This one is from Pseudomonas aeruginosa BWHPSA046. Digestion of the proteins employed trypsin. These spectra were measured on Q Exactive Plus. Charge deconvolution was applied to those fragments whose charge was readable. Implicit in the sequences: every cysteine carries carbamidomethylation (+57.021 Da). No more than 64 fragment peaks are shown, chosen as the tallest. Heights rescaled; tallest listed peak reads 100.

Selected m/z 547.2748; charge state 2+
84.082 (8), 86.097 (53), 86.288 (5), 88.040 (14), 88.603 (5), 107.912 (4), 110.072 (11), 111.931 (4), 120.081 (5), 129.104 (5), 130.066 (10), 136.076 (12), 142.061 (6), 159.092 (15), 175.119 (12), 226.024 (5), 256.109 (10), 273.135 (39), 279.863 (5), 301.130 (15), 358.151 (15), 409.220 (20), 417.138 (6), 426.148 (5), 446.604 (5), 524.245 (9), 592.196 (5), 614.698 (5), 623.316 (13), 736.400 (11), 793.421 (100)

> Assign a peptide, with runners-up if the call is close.
NWGLVDSFR (firm)

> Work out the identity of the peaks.
86.097 imm L/I
88.040 imm D
120.081 imm F
159.092 imm W
175.119 y1
273.135 a2
301.130 b2
358.151 b3
409.220 y3
524.245 y4
623.316 y5
736.400 y6
793.421 y7

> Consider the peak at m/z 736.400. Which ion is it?
At m/z 736.400 the ion is y6, which denotes the last 6 residues (LVDSFR), charge 1+.

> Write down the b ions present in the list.
b2 and b3.

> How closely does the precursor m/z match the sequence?
The mass error is -0.2 ppm, as the calculated m/z is 547.2749.